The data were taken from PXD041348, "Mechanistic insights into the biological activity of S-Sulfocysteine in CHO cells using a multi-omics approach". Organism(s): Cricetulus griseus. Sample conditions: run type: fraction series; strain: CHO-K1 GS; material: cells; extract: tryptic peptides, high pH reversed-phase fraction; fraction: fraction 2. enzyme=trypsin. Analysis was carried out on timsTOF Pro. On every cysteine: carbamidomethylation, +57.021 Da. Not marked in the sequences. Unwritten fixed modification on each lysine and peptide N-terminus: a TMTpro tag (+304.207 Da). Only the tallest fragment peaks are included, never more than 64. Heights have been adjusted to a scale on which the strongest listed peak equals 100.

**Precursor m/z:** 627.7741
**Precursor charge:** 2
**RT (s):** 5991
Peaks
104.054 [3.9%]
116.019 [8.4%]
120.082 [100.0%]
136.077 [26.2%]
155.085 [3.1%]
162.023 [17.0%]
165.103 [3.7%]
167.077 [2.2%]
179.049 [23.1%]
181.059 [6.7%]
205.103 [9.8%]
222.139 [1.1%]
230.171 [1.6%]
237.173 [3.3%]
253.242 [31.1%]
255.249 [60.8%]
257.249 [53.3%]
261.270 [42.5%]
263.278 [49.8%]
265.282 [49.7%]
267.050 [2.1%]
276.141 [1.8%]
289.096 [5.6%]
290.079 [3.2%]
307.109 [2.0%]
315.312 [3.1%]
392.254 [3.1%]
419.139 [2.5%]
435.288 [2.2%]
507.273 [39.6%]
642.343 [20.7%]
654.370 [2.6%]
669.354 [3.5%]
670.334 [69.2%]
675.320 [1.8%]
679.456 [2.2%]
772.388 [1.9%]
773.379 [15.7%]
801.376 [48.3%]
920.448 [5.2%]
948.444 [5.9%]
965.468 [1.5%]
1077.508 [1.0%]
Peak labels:
ion	m/z
imm(M)	104.05
imm(F)	120.08
imm(Y)	136.08
y1	179.05
y2-H2O	289.10
y2-NH3	290.08
y2	307.11
b1	392.25
b2	507.27
a3	642.34
b3	670.33
a4	773.38
b4	801.38
a5	920.45
b5	948.44
Top hit: SDYMFQC
Certainty: 0.99
Also possible: nothing close
PTMs: only the fixed ones; Elemental formula: C48[13C]7H80N10[15N]2O17S2; Calculated mass: 1253.5381 Da; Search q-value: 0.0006; Protein match: Glutathione synthetase (Gss, G3HAP7); Position in protein: 126-132; Taxon: Cricetulus griseus; Measured neutral mass: 1253.534 Da; Order not shown by the fragments: none